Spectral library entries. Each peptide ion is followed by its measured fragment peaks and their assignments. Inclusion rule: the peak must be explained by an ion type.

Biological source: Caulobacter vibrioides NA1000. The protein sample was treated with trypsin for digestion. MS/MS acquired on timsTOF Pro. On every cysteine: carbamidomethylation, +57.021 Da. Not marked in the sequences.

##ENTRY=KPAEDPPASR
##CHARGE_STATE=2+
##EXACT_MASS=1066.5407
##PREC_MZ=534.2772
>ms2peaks
226.1547   0.03 (b2)
245.1216   0.02 (y2-NH3)
297.1910   0.04 (b3)
413.2097   0.03 (y4-NH3)
430.2377   0.06 (y4)
470.2296   0.29 (y9++)
523.2496   0.08 (b5-H2O)
524.2335   0.02 (b5-NH3)
525.2700   0.13 (prec-H2O++)
527.2921   1.00 (y5)
541.2621   0.27 (b5)
642.3198   0.07 (y6)
718.3386   0.02 (b7-NH3)
771.3616   0.08 (y7)
939.4533   0.17 (y9)
Reliability: 0.99

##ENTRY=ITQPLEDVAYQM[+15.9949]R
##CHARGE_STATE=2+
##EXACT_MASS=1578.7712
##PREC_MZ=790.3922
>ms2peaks
325.1856   0.38 (b3-H2O)
343.1947   0.22 (b3)
455.2147   0.23 (internal-PLED)
613.2726   0.52 (y4)
674.3204   0.33 (y11-H2O++)
684.3117   0.79 (y5)
781.3741   0.10 (prec-H2O++)
834.4103   0.13 (y7-CH4SO)
898.4113   0.24 (y7)
1027.4619   0.16 (y8)
1140.5245   0.07 (y9)
1237.5861   1.00 (y10)
1579.7769   0.99 (prec)
Reliability: 0.99

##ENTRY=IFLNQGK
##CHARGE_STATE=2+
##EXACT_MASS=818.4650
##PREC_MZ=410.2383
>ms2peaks
204.1327   0.08 (y2)
233.1600   0.12 (a2)
243.1075   0.05 (internal-NQ)
261.1565   0.05 (b2)
300.1278   0.10 (internal-NQG)
314.1808   0.18 (y3-H2O)
315.1628   0.38 (y3-NH3)
332.1912   0.25 (y3)
446.2321   0.54 (y4)
542.2955   0.14 (y5-NH3)
559.3205   0.92 (y5)
689.3533   0.07 (y6-NH3)
706.3851   1.00 (y6)
Reliability: 0.99

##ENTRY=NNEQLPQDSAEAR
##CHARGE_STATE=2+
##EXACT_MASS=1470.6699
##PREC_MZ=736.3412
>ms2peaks
212.0644   0.02 (b2-NH3)
229.0922   0.04 (b2)
330.1408   0.02 (a3)
341.1074   0.06 (b3-NH3)
358.1356   0.20 (b3)
375.1969   0.01 (y3)
446.2339   0.02 (y4)
468.1845   0.01 (b4-H2O)
469.1696   0.11 (b4-NH3)
486.1933   0.25 (b4)
533.2689   0.08 (y5)
571.2814   0.05 (a5)
581.2579   0.01 (b5-H2O)
582.2507   0.10 (b5-NH3)
599.2771   0.26 (b5)
648.2964   0.05 (y6)
727.3284   0.03 (prec-H2O++)
776.3580   0.06 (y7)
855.3840   0.04 (y8-H2O)
873.4050   1.00 (y8)
986.4933   0.16 (y9)
1096.5219   0.02 (y10-H2O)
1114.5490   0.10 (y10)
1226.5498   0.02 (b11)
1243.5834   0.03 (y11)
Reliability: 0.99

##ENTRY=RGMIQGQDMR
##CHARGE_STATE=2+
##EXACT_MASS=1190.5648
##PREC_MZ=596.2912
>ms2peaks
306.1580   0.13 (y2)
458.2554   0.01 (b4)
586.3104   0.02 (b5)
771.3950   0.01 (b7)
869.3941   0.02 (b8-NH3)
886.4177   0.12 (b8)
1035.4636   0.02 (y9)
1191.5703   1.00 (prec)
Reliability: 0.99